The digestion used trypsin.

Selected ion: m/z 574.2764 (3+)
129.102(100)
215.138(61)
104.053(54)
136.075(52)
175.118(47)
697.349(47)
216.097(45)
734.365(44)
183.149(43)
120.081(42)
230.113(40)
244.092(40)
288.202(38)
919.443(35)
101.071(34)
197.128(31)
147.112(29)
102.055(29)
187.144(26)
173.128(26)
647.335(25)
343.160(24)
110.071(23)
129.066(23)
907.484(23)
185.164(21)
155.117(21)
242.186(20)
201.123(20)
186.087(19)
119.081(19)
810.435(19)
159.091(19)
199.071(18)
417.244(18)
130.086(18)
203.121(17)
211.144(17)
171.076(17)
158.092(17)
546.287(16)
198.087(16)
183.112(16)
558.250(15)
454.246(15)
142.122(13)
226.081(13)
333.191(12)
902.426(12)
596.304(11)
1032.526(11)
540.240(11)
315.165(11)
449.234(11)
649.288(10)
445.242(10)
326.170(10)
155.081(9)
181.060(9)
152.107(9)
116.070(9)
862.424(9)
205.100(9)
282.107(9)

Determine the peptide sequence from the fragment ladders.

The precursor, m/z 574.2764 with charge state 3+, has neutral mass 1719.807 Da.

y-ion ladder, read starting at the C-terminus, from H2O plus a proton (19.018):
y1 175.118: +156.100 = R
y2 288.202: +113.084 = L/I
y3 417.244: +129.042 = E
y4 546.287: +129.043 = E
y5 647.335: +101.048 = T
y6 734.365: +87.030 = S
y7 862.424: +128.059 = Q
y8 919.443: +57.019 = G
y9 1032.526: +113.083 = L/I
Delta mass, final y ion to intact peptide (MH+): 688.29 = an unassigned stretch

From the N-terminus, the b series, with one proton (1.007) as its origin:
b2 244.092: +243.085 = maybe D + Q, or E + N, or G + W; order not shown
b3 343.160: +99.068 = V
b5 558.250: +215.090 = maybe N + T, or Q + S; order not shown

b 558.250 plus y 1032.526 differs from the neutral mass plus two protons by 131.05 = M

Result: {243.085}V{215.090}MLGQSTEELR, incomplete where a mass is shown. L = Leu or Ile.

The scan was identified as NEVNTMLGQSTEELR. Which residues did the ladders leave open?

The gap of 243.085 is NE, calculated 243.086.
The gap of 215.090 is NT, calculated 215.091.
The whole peptide comes to 1719.810 Da, against 1719.807 measured.

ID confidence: near certain
Fragment matches:
y1 175.118
y2 288.202
y3 417.244
y4 546.287
y5 647.335
y6 734.365
y7 862.424
y8 919.443
y9 1032.526
b2 244.092
b3 343.160
b5 558.250
y1-NH3 158.092
y8-NH3 902.426
b2-H2O 226.081
b5-H2O 540.240
a2 216.097
a3 315.165
imm(Q) 101.071
imm(E) 102.055
imm(M) 104.053